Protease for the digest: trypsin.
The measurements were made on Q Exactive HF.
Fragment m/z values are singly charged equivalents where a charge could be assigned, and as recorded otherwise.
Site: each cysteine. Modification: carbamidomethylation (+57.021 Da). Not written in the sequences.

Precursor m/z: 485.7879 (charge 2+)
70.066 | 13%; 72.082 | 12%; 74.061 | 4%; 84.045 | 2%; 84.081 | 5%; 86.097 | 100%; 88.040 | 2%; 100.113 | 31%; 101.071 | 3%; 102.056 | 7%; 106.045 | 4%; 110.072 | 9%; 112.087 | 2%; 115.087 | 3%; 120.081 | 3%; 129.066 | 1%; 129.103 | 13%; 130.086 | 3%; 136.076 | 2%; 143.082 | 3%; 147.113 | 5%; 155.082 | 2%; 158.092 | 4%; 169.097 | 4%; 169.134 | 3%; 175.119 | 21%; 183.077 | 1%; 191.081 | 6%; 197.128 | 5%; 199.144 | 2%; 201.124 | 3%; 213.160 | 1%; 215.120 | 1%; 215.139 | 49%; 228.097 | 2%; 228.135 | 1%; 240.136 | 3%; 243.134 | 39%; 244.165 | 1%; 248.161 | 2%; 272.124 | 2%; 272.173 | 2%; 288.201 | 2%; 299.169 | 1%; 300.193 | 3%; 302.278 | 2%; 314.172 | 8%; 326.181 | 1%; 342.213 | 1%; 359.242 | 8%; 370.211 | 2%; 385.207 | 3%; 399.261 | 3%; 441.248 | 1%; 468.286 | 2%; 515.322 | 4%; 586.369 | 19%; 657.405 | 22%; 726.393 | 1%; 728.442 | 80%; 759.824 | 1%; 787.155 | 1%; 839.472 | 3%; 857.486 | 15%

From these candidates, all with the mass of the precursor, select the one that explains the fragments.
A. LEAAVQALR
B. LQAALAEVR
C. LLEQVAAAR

Answer: A

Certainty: 99%
Labelled peaks: y1 (175.12); y2 (288.20); y3 (359.24); y5 (586.37); y6 (657.41); y7 (728.44); y8 (857.49); b2 (243.13); b3 (314.17); b4 (385.21); y1-NH3 (158.09); y3-NH3 (342.21); y8-H2O (839.47); a2 (215.14); AA-CO internal (115.09); AA internal (143.08); VQ internal (228.14); EAA internal (272.12); AVQ internal (299.17); AAVQ internal (370.21); Imm-V (72.08); Imm-E-H2O (84.05); Imm-L/I (86.10); Imm-Q (101.07); Imm-E (102.06); Imm-R-NH3 (112.09)